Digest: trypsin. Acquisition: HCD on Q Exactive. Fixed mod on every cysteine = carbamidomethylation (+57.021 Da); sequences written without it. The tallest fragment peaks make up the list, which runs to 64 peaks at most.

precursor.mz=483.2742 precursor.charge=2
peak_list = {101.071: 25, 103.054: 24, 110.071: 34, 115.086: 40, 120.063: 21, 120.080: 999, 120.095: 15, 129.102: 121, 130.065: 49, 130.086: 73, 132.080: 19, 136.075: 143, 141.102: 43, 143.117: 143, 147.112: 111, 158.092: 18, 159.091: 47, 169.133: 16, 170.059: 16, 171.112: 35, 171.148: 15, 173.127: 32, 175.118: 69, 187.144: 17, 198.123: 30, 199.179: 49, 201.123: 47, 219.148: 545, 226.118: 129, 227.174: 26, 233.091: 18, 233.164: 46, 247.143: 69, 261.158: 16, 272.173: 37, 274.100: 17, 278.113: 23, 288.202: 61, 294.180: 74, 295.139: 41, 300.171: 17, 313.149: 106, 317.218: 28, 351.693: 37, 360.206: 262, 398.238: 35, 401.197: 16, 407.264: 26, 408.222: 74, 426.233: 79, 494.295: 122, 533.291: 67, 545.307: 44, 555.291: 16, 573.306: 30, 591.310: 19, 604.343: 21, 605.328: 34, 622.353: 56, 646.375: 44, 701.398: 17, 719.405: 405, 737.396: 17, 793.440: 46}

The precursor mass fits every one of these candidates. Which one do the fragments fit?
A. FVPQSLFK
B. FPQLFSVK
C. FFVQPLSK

FVPQSLFK (A). Tally of matched b and y ions: 8 for A, 1 for B and 2 for C.

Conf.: high, 99%
Peak identities: 147.112 = y1 +K, 294.180 = y2 +F, 407.264 = y3 +L, 494.295 = y4 +S, 622.353 = y5 +Q, 719.405 = y6 +P, 360.206 = y6^2+, 247.143 = b2 +FV, 129.102 = y1-H2O, 130.086 = y1-NH3, 604.343 = y5-H2O, 605.328 = y5-NH3, 701.398 = y6-H2O, 351.693 = y6-NH3^2+, 219.148 = a2, 173.127 = internal-SL-CO, 198.123 = internal-PQ-CO, 201.123 = internal-SL, 226.118 = internal-PQ, 233.164 = internal-LF-CO, 261.158 = internal-LF, 295.139 = internal-PQS-H2O, 313.149 = internal-PQS, 426.233 = internal-PQSL, 101.071 = imm. Q, 120.080 = imm. F